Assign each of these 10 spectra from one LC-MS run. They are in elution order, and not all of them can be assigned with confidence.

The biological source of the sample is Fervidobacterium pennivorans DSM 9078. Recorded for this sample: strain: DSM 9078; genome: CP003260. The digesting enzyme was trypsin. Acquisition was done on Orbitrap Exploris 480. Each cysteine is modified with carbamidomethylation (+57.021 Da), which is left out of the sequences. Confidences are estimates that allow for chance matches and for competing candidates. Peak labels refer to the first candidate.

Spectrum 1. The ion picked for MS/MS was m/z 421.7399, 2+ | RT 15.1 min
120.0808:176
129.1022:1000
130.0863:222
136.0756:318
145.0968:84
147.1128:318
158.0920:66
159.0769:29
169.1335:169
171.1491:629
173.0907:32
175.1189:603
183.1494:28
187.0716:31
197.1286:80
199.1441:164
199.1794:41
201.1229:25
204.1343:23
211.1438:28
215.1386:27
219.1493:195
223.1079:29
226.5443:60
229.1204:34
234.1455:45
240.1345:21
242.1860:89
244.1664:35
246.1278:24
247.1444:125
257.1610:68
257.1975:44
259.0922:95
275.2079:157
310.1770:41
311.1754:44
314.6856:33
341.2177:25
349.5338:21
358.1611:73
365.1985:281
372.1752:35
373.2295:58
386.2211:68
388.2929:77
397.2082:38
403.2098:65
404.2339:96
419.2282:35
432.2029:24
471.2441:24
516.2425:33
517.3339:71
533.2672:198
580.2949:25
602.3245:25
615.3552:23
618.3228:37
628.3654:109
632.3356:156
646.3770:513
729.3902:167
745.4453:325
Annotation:
- y1+ +K, 147.1128
- y2+ +S, 234.1455
- y4+ +GQ, 419.2282
- y5+ +N, 533.2672
- y6+ +V, 632.3356
- y7+ +P, 729.3902
- y7++, 365.1985
- b2+ +IP, 211.1438
- y1-H2O+, 129.1022
- y1-NH3+, 130.0863
- y5-NH3+, 516.2425
- a2+, 183.1494
Top hit: IPVNGQSK, 95%
Calculated monoisotopic mass: 841.4658 Da | Precursor error: -0.6 ppm | Precursor neutral mass: 841.465 Da

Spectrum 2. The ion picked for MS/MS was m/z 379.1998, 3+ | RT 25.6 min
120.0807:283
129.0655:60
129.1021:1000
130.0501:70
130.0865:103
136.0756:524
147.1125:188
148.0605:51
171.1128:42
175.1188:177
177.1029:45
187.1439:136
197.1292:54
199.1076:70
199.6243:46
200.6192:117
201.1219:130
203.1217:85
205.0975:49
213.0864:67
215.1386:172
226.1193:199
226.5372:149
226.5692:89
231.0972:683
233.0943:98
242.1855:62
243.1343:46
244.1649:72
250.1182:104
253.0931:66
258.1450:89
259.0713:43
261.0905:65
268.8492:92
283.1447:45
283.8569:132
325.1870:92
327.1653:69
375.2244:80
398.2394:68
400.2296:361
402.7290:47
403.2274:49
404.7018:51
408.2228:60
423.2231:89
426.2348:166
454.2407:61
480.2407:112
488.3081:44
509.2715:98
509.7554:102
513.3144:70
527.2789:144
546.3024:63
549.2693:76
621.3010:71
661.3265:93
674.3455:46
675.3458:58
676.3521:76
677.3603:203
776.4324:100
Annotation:
- y1+ +K, 147.1125
- y4+ +ECL, 549.2693
- y5+ +K, 677.3603
- y6+ +V, 776.4324
- y7++ +M, 454.2407
- y1-H2O+, 129.1021
- y1-NH3+, 130.0865
- y2-H2O+, 242.1855
- y8-H2O++, 509.7554
- a2+, 201.1219
Top hit: VEMVKECLK, 90%
Calculated monoisotopic mass: 1134.5777 Da | Precursor error: -0.1 ppm | Precursor neutral mass: 1134.578 Da

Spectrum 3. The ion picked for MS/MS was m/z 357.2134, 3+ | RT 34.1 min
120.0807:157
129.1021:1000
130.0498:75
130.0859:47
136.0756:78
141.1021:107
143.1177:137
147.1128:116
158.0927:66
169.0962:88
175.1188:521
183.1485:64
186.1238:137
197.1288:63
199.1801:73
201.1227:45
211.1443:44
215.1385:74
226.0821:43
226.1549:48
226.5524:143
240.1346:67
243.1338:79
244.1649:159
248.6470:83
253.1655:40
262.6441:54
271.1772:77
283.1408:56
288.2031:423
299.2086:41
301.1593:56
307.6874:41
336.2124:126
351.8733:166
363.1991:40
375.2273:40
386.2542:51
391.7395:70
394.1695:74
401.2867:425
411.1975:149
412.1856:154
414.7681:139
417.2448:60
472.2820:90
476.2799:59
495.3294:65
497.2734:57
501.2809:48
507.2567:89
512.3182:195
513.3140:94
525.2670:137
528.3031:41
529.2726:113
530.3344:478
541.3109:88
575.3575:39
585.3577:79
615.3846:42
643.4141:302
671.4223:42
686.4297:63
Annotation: -
Top hit: unassigned
Precursor neutral mass: 1068.618 Da

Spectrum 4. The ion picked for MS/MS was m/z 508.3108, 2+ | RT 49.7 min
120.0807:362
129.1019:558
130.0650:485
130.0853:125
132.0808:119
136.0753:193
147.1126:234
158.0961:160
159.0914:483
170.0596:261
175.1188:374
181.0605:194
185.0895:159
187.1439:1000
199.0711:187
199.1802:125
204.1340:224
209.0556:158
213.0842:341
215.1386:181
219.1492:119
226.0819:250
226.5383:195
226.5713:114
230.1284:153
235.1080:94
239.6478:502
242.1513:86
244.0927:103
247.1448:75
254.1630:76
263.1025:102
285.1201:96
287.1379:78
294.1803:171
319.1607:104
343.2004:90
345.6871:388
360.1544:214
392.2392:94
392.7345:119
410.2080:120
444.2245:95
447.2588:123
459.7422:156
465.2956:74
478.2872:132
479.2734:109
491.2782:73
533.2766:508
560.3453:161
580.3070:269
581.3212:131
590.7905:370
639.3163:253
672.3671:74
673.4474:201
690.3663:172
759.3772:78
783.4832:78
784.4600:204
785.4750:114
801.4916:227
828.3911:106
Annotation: -
Top hit: unknown
Precursor neutral mass: 1014.607 Da

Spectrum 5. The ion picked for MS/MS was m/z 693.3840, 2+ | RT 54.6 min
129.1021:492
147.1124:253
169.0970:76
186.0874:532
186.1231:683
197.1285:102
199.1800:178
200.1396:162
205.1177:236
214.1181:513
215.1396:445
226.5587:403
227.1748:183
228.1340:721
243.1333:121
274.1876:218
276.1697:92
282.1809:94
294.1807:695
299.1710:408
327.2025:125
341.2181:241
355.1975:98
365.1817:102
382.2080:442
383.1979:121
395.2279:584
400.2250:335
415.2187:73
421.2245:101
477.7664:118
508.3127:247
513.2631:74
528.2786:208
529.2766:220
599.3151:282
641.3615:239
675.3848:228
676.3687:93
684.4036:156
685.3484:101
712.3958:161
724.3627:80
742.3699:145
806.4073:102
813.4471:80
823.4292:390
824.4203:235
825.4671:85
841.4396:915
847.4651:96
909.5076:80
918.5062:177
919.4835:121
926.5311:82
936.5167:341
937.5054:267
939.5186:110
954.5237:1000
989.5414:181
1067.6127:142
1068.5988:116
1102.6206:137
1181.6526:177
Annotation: -
Top hit: unassigned
Precursor neutral mass: 1384.753 Da

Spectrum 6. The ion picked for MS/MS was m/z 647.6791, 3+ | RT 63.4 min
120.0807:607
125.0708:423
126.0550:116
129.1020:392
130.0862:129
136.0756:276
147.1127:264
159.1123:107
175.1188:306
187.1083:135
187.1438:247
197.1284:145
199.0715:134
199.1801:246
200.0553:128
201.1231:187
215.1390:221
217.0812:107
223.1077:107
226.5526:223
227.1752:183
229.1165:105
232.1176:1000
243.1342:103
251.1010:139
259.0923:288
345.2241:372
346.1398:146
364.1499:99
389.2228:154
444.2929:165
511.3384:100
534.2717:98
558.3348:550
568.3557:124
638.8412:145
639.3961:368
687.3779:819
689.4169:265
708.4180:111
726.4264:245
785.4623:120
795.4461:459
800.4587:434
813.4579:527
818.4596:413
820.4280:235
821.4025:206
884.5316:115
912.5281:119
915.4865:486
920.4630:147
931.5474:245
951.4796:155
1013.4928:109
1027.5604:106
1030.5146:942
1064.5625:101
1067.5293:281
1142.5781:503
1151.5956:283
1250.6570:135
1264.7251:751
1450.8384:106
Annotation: -
Top hit: unidentified
Precursor neutral mass: 1940.015 Da

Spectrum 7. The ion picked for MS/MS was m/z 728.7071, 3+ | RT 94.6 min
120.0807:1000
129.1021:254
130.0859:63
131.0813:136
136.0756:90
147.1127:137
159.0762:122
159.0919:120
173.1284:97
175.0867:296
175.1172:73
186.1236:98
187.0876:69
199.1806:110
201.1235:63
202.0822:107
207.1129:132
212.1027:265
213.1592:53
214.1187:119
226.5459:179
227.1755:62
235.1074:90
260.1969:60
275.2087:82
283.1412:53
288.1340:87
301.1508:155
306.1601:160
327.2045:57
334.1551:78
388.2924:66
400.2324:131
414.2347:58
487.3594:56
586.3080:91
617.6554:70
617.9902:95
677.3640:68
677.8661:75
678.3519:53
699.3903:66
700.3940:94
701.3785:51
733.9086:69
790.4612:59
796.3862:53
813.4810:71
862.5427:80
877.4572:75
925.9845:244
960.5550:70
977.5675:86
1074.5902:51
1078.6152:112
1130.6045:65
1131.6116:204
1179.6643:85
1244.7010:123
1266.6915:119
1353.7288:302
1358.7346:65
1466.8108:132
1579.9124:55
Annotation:
- y1+ +K, 147.1127
- y2+ +L, 260.1969
- y16++, 877.4572
- y17++ +P, 925.9845
- y17+++, 617.6554
- b2+ +FW, 334.1551
- y1-H2O+, 129.1021
- y1-NH3+, 130.0859
- a2+, 306.1601
- internal PGQ, 283.1412
- imm. F, 120.0807
- imm. W, 159.0919
- y17+++ 13C, 617.9902
Top hit: FWPGQNVGMGRDFTLFALK, 90%
Calculated monoisotopic mass: 2183.0986 Da | Precursor error: +0.4 ppm | Precursor neutral mass: 2183.099 Da
Probable co-eluting peptide: ASFSNVLLSSTTDFDIVIKK/3 at m/z 729.06, with b2+ 159.0762, y2+ 275.2087, y3+ 388.2924, y4+ 487.3594, y7+ 862.5427, y8+ 977.5675, y9+ 1078.6152, y10+ 1179.6643, y11+ 1266.6915, y12+ 1353.7288, y13+ 1466.8108

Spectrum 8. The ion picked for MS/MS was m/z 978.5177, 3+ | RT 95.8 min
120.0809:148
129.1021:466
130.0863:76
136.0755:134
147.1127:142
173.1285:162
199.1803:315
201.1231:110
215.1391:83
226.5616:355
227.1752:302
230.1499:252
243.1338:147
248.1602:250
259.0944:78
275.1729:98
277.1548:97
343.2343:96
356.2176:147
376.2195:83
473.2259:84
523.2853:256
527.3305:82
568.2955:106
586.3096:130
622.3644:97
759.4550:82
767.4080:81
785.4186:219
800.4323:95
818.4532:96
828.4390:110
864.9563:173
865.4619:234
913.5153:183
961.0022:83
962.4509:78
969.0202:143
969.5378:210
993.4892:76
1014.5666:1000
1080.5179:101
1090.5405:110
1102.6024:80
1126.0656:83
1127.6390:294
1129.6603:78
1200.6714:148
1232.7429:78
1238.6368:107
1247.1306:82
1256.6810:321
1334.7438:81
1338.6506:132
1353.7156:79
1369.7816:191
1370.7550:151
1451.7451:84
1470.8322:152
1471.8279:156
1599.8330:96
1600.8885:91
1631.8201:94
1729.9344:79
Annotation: -
Top hit: unassigned
Precursor neutral mass: 2932.531 Da
Some peaks fit a peptide that may have been co-isolated: LLEETLELTKYVFQTK/2 at m/z 978.04, with y1+ 147.1127, b2+ 227.1752, y2+ 248.1602, b3+ 356.2176, y3+ 376.2195, y4+ 523.2853, b5+ 586.3096, y6+ 785.4186, b7+ 828.4390, y7+ 913.5153, y8+ 1014.5666, y9+ 1127.6390, y10+ 1256.6810, y11+ 1369.7816

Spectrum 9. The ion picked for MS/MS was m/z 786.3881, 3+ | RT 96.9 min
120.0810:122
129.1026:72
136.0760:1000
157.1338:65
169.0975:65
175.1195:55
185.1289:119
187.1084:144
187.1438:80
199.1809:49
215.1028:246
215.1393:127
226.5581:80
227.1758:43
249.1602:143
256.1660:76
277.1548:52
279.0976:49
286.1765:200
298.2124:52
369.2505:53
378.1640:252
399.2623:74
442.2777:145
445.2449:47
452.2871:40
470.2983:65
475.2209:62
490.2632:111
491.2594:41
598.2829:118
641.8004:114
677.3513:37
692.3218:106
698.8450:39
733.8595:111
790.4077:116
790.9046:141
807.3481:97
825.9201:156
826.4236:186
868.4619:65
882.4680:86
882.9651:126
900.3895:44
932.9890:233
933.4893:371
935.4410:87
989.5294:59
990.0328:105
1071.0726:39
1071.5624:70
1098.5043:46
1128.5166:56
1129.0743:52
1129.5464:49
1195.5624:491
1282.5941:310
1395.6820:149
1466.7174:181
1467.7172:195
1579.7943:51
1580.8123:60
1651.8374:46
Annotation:
- y7+, 868.4619
- b8+, 900.3895
- b10+ +ID, 1128.5166
- y1-H2O+, 129.1026
- imm. F, 120.0810
Top hit: NFGHTVDEIDFTLSFMDKLK, 60%
Precursor neutral mass: 2356.142 Da
Probable co-eluting peptide: VDYITLAIALSPYKDSDEVSR/3 at m/z 785.74, with y1+ 175.1195, b2+ 215.1028, b3+ 378.1640, y4+ 490.2632, y6+ 692.3218, y7+ 807.3481, y8+ 935.4410, y9+ 1098.5043, y10+ 1195.5624, y11+ 1282.5941, y12+ 1395.6820, y13+ 1466.7174, y14+ 1579.7943

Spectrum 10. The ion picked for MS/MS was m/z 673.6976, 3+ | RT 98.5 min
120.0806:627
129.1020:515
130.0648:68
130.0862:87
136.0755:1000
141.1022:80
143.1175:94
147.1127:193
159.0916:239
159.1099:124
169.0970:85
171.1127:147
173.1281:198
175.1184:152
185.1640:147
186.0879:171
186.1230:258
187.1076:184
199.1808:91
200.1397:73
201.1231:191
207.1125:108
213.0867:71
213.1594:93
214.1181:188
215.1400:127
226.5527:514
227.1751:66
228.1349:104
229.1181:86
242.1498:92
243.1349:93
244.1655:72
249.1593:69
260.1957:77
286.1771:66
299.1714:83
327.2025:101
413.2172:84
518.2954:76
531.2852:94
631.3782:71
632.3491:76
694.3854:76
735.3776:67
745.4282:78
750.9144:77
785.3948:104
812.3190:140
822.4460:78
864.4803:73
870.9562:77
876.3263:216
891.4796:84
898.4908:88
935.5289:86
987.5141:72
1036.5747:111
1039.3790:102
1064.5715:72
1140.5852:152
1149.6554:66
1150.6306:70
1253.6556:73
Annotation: -
Top hit: unknown
Precursor neutral mass: 2018.071 Da